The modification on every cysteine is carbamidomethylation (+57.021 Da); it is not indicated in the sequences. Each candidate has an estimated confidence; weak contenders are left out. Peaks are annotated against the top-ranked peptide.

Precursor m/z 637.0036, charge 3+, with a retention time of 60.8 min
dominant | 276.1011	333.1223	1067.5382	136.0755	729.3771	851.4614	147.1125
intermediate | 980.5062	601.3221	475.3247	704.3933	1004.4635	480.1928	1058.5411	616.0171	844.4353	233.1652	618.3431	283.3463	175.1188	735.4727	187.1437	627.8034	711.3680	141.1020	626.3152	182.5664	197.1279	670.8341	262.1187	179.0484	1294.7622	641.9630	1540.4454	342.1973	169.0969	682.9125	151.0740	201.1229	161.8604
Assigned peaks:
  147.1125 y1
  475.3247 y4
  704.3933 y6
  851.4614 y7
  980.5062 y8
  1067.5382 y9
  601.3221 b5
  729.3771 b6
  1058.5411 b9
  711.3680 b6-H2O
ID: KETLEQLSEFNDSLKK, near certain, 99%
Formula: C83H137N21O30
Theoretical neutral mass: 1907.9840 Da
Precursor error: +2.6 ppm
Share of listed intensity explained: 33%
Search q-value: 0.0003

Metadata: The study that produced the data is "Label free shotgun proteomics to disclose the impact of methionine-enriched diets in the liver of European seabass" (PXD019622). organism=Dicentrarchus labrax. Protein digestion was performed with trypsin. MS used: Q Exactive.